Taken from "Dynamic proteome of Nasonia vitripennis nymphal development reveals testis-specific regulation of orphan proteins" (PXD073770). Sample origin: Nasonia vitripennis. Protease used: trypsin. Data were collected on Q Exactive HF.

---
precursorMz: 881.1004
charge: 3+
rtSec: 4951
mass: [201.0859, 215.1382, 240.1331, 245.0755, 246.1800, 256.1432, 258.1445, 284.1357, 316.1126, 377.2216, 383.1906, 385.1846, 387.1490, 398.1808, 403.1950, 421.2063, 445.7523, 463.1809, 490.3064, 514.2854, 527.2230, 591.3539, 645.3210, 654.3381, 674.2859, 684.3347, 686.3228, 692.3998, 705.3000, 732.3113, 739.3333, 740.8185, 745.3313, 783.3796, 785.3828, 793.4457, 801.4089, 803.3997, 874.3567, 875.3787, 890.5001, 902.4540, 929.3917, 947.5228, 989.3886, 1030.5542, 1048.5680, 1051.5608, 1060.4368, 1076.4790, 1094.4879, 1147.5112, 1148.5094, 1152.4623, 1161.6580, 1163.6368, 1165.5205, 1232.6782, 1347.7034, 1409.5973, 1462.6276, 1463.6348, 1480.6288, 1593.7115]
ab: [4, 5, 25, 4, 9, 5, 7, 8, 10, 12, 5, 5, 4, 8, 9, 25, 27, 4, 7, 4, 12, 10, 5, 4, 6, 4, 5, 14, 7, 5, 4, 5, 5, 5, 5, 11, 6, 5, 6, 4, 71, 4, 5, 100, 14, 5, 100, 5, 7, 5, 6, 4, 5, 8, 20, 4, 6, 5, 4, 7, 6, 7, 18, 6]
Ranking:
- EKYPWNEFAEDALTGPTTTLMVK 0.99
Chemical formula: C120H181N27O38S
Mass error: +0.5 ppm
Share of listed intensity explained: 86%
Precursor neutral mass: 2640.279 Da
Order not shown by the fragments: E1-K2, P4-F8, V22-K23
Annotated peaks:
internal AE: 201.0859
internal LT: 215.1382
b2-H2O: 240.1331
internal ED: 245.0755
y2: 246.1800
internal PW-CO: 256.1432
b2: 258.1445
internal PW: 284.1357
internal AED: 316.1126
y3: 377.2216
internal AEDA: 387.1490
internal PWN: 398.1808
b3-H2O: 403.1950
b3: 421.2063
y8++: 445.7523
internal FAED: 463.1809
y4: 490.3064
internal PTTTL: 514.2854
internal PWNE: 527.2230
y5: 591.3539
internal PTTTLM: 645.3210
internal PWNEF: 674.2859
b5-H2O: 686.3228
y6: 692.3998
b11++: 705.3000
b12-NH3++: 732.3113
b12++: 740.8185
internal PWNEFA: 745.3313
y7: 793.4457
y8: 890.5001
y9: 947.5228
y10-H2O: 1030.5542
y10: 1048.5680
b19++: 1076.4790
b8: 1094.4879
b9-H2O: 1147.5112
b9-NH3: 1148.5094
y11: 1161.6580
b9: 1165.5205
y12: 1232.6782
y13: 1347.7034
b11: 1409.5973
b12-H2O: 1462.6276
b12-H2O isotope: 1463.6348
b12: 1480.6288
b13: 1593.7115